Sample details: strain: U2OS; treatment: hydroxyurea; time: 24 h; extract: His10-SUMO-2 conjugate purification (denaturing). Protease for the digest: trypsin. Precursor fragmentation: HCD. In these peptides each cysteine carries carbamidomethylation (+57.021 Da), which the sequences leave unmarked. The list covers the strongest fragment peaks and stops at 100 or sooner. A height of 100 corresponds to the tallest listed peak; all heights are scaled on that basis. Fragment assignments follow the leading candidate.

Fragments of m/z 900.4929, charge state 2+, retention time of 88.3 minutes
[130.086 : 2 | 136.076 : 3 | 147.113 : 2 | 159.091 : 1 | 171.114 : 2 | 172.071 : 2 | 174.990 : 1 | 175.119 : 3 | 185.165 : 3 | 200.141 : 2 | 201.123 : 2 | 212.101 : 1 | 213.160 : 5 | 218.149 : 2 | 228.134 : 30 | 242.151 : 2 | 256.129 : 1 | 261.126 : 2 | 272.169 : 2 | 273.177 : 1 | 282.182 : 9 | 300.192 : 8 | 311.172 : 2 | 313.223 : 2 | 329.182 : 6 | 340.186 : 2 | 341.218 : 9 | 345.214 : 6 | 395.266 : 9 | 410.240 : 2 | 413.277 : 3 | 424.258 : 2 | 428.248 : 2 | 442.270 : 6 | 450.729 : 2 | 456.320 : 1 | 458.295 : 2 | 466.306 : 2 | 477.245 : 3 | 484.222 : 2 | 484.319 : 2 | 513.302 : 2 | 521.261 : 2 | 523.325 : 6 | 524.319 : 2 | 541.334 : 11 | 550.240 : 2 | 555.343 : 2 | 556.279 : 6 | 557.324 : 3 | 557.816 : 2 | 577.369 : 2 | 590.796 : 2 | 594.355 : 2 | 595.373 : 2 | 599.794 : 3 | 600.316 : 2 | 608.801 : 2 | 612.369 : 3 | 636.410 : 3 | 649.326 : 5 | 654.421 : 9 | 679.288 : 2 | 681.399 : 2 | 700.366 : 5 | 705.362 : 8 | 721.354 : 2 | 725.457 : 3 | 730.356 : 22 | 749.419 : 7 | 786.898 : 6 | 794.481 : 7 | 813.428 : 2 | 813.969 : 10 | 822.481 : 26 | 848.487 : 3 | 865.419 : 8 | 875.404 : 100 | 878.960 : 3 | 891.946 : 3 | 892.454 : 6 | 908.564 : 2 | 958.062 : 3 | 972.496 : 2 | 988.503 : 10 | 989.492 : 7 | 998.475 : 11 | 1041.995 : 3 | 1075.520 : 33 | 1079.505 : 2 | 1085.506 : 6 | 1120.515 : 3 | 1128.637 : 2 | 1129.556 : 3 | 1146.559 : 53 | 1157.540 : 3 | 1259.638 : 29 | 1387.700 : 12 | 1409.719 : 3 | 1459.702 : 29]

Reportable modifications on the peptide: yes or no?
The answer is no.

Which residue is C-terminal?
R = arginine.

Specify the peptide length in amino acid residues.
16 residues in total.

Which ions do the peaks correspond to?
y1 +R 175.12 | y4 +CSQ 550.24 | y5 +E 679.29 | y7 +PV 875.40 | y9 +SI 1075.52 | y10 +A 1146.56 | y11 +I 1259.64 | y12 +Q 1387.70 | b2 +VL 213.16 | b3 +S 300.19 | b4 +L 413.28 | b5 +Q 541.33 | b6 +I 654.42 | b7 +A 725.46 | b3-H2O 282.18 | b4-H2O 395.27 | b5-H2O 523.33 | b6-H2O 636.41 | b8-H2O 794.48 | a2 185.17 | internal LS 201.12 | internal LQ 242.15 | internal SLQ-H2O 311.17 | internal SLQ 329.18 | internal LSLQ 442.27

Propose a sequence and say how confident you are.
VLSLQIASIPVECSQR
Posterior probability: 99%
Other contenders: none close

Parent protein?
Nuclear factor of activated T-cells, cytoplasmic 3 (NFATC3, Q12968), residues 579 to 594.

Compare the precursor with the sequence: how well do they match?
By calculation the m/z is 900.4878, which means an error of +5.6 ppm.